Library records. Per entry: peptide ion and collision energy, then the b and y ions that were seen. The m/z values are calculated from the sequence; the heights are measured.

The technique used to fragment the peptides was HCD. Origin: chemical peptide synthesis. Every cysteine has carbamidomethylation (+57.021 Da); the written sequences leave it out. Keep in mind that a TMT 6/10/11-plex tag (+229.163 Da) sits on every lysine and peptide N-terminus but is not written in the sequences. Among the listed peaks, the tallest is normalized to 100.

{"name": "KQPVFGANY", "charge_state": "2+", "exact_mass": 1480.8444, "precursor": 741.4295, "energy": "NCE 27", "peak_list": [[296.124, 15, "y2"], [424.183, 4, "y4"], [456.308, 42, "b4^2+"], [529.842, 55, "b5^2+"], [558.352, 29, "b6^2+"], [571.251, 11, "y5"], [587.428, 16, "b1"], [593.871, 62, "b7^2+"], [650.893, 100, "b8^2+"], [715.487, 28, "b2"], [767.372, 13, "y7"], [911.608, 24, "b4"], [1058.676, 5, "b5"], [1186.735, 7, "b7"]]}

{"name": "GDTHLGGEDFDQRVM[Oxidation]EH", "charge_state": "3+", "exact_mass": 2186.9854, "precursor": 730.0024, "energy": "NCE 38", "peak_list": [[156.077, 67, "y1"], [285.119, 5, "y2"], [287.192, 4, "b1"], [320.666, 90, "b4^2+"], [377.208, 12, "b5^2+"], [402.219, 77, "b2"], [405.719, 18, "b6^2+"], [408.195, 4, "y6^2+"], [432.155, 3, "y3"], [434.230, 12, "b7^2+"], [498.751, 10, "b8^2+"], [503.266, 100, "b3"], [531.223, 2, "y4"], [539.243, 1, "y8^2+"], [556.265, 19, "b9^2+"], [629.799, 2, "b10^2+"], [640.325, 69, "b4"], [687.324, 9, "y5"], [753.409, 10, "b5"], [810.431, 3, "b6"], [815.383, 9, "y6"], [829.392, 5, "b13^2+"], [878.926, 2, "b14^2+"], [930.410, 2, "y7"], [996.495, 2, "b8"], [1077.478, 1, "y8"], [1111.522, 6, "b9"], [1373.617, 5, "b11"], [1435.591, 3, "y12"]]}

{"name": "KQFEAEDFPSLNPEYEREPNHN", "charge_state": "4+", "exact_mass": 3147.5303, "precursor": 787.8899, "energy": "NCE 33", "peak_list": [[133.061, 3, "y1"], [270.120, 13, "y2"], [294.218, 1, "b1^2+"], [358.247, 3, "b2^2+"], [383.683, 2, "y6^2+"], [384.163, 1, "y3"], [431.781, 3, "b3^2+"], [481.215, 5, "y4"], [496.302, 13, "b4^2+"], [529.736, 2, "y8^2+"], [531.821, 6, "b5^2+"], [587.428, 2, "b1"], [596.342, 10, "b6^2+"], [642.784, 19, "y10^2+"], [653.856, 100, "b7^2+"], [699.805, 5, "y11^2+"], [727.390, 80, "b8^2+"], [766.359, 3, "y6"], [775.916, 7, "b9^2+"], [819.432, 34, "b10^2+"], [847.100, 2, "b17^3+"], [848.390, 2, "y14^2+"], [875.974, 6, "b11^2+"], [890.115, 6, "b18^3+"], [895.402, 3, "y7"], [921.924, 1, "y15^2+"], [922.466, 2, "b19^3+"], [932.996, 13, "b12^2+"], [960.480, 10, "b20^3+"], [1058.465, 7, "y8"], [1062.635, 1, "b5"], [1187.508, 2, "y9"], [1284.560, 12, "y10"], [1306.704, 3, "b7"], [1398.603, 2, "y11"], [1453.773, 3, "b8"]]}

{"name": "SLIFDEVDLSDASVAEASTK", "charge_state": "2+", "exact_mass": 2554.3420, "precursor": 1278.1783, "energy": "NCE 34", "peak_list": [[317.202, 40, "b1"], [376.276, 40, "y1"], [430.286, 74, "b2"], [477.323, 28, "y2"], [543.370, 100, "b3"], [564.355, 47, "y3"], [635.393, 57, "y4"], [690.439, 37, "b4"], [764.435, 20, "y5"], [805.466, 97, "b5"], [835.472, 64, "y6"], [934.508, 62, "b6"], [1021.573, 30, "y8"], [1033.577, 32, "b7"], [1092.610, 59, "y9"], [1148.604, 87, "b8"], [1207.637, 24, "y10"], [1261.688, 30, "b9"], [1294.669, 32, "y11"], [1407.753, 54, "y12"], [1463.747, 32, "b11"], [1522.780, 32, "y13"], [1621.848, 20, "y14"], [1750.891, 14, "y15"]]}

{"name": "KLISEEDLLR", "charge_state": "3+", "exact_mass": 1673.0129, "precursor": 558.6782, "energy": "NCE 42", "peak_list": [[175.119, 100, "y1"], [288.203, 12, "y2"], [294.218, 45, "b1^2+"], [350.760, 41, "b2^2+"], [401.287, 74, "y3"], [407.302, 25, "b3^2+"], [450.818, 14, "b4^2+"], [515.339, 18, "b5^2+"], [516.314, 12, "y4"], [579.860, 15, "b6^2+"], [587.428, 7, "b1"], [637.374, 81, "b7^2+"], [645.357, 10, "y5"], [693.916, 3, "b8^2+"], [700.512, 3, "b2"], [750.458, 2, "b9^2+"], [774.399, 3, "y6"], [813.596, 1, "b3"], [861.431, 14, "y7"], [974.515, 7, "y8"], [1087.599, 8, "y9"], [1273.740, 3, "b7"]]}

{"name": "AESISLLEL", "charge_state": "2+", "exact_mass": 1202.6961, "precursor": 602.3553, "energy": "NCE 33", "peak_list": [[132.102, 8, "y1"], [261.145, 6, "y2"], [301.207, 2, "b1"], [374.229, 2, "y3"], [430.250, 3, "b2"], [517.282, 11, "b3"], [630.366, 19, "b4"], [717.398, 60, "b5"], [830.482, 100, "b6"], [943.566, 36, "b7"], [1072.609, 9, "b8"]]}

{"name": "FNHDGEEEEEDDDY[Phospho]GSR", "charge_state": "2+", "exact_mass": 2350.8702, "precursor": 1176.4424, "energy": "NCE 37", "peak_list": [[175.119, 40, "y1"], [262.151, 8, "y2"], [319.172, 13, "y3"], [377.239, 37, "b1"], [491.282, 51, "b2"], [562.202, 97, "y4"], [628.340, 30, "b3"], [677.229, 63, "y5"], [743.367, 100, "b4"], [792.256, 55, "y6"], [800.389, 10, "b5"], [907.283, 19, "y7"], [929.431, 16, "b6"], [1036.326, 9, "y8"], [1058.474, 15, "b7"], [1165.368, 9, "y9"], [1187.517, 13, "b8"], [1316.559, 11, "b9"], [1560.629, 14, "b11"], [1609.517, 44, "y13"], [1675.656, 12, "b12"], [1724.544, 9, "y14"], [1790.683, 11, "b13"]]}

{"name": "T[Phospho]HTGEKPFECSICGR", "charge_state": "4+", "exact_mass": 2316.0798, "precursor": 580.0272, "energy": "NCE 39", "peak_list": [[175.119, 49, "y1"], [232.140, 25, "y2"], [253.131, 3, "y4^2+"], [274.625, 26, "b2^2+"], [325.149, 16, "b3^2+"], [353.660, 11, "b4^2+"], [376.663, 3, "y6^2+"], [392.171, 100, "y3"], [398.209, 30, "b6^3+"], [411.184, 18, "b1"], [418.181, 18, "b5^2+"], [430.560, 8, "b7^3+"], [479.583, 9, "b8^3+"], [505.255, 63, "y4"], [522.597, 8, "b9^3+"], [548.243, 7, "b2"], [563.244, 12, "y9^2+"], [592.287, 95, "y5"], [596.810, 45, "b6^2+"], [741.873, 15, "y10^2+"], [752.318, 73, "y6"], [834.905, 23, "y12^2+"], [881.360, 40, "y7"], [885.429, 6, "y13^2+"], [1028.429, 20, "y8"], [1125.482, 26, "y9"]]}